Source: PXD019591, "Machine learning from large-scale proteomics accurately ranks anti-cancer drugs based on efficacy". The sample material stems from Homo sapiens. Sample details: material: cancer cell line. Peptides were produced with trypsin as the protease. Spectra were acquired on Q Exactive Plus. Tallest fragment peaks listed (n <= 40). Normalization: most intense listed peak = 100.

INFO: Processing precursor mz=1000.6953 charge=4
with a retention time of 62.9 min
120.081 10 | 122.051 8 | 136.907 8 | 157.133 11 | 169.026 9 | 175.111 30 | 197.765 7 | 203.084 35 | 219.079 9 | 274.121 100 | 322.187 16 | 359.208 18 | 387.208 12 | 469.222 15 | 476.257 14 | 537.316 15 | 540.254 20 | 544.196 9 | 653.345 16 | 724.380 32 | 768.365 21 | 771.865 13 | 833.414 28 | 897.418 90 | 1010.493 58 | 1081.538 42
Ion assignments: y2 +FR at 322.187; y3 +M[Oxidation] at 469.222; y4 +A at 540.254; y5 +L at 653.345; y6 +D at 768.365; y7 +E at 897.418; y8 +L at 1010.493; y9 +A at 1081.538; b2 +MA at 203.084; b3 +A at 274.121; b4 +I at 387.208; y4-CH4SO at 476.257; y7-CH4SO at 833.414; a4 at 359.208; int. M[Oxidation]A at 219.079; imm. F at 120.081
Peptide call: MAAISESNINLC[Carbamidomethyl]GSHC[Carbamidomethyl]GVSIGEDGPSQM[Oxidation]ALEDLAM[Oxidation]FR [0.90]
PTMs: carbamidomethylation on C12, carbamidomethylation on C16, oxidation on M28 and oxidation on M35
Elemental formula: C163H263N47O60S5
Precursor error: -1.4 ppm
Share of listed intensity explained: 78%
Cleavages seen: 11 of 36